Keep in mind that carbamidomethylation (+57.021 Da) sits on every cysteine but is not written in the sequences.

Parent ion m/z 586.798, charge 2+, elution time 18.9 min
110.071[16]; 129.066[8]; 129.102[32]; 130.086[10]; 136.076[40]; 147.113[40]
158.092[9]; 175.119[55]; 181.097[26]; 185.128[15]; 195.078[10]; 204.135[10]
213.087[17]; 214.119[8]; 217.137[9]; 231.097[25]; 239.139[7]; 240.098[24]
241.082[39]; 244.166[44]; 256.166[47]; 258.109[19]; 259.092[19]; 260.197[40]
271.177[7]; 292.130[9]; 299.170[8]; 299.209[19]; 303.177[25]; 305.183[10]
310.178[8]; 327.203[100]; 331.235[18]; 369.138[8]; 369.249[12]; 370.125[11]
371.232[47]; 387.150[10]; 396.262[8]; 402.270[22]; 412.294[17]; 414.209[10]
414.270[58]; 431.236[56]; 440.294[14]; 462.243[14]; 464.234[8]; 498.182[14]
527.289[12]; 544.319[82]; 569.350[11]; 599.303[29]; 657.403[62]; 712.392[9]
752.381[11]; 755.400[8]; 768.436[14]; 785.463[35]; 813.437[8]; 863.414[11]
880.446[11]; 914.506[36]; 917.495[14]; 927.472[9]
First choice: EEEQLLQQR
Certainty: confident, 99%
Runners-up: none in contention
Elemental formula: C48H81N15O19 | Monoisotopic mass: 1171.5833 Da | Explained intensity: 36% | Cleavages seen: 7 of 8 | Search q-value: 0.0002 | Protein's organism: Bos taurus | Precursor neutral mass: 1171.581 Da | Order not shown by the fragments: none
Peak assignments:
- y4, 544.319
- y5, 657.403
- y3, 431.236
- y1, 175.119
- b2-H2O, 241.082
- y7, 914.506
- y6, 785.463
- y2, 303.177
- a2, 231.097
- b2, 259.092
- b4-H2O, 498.182
- y6-NH3, 768.436
- y4-NH3, 527.289
- b3-H2O, 370.125
- int(EEQ), 387.150
- y3-NH3, 414.209
- y1-NH3, 158.092
- int(EEQ-H2O), 369.138

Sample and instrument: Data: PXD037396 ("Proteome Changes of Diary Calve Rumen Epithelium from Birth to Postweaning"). Origin (species): Bos taurus. Sample conditions: strain: Holstein; material: rumen epithelium. The protease here was trypsin. The spectra come from Q Exactive HF, and fragmentation was by HCD.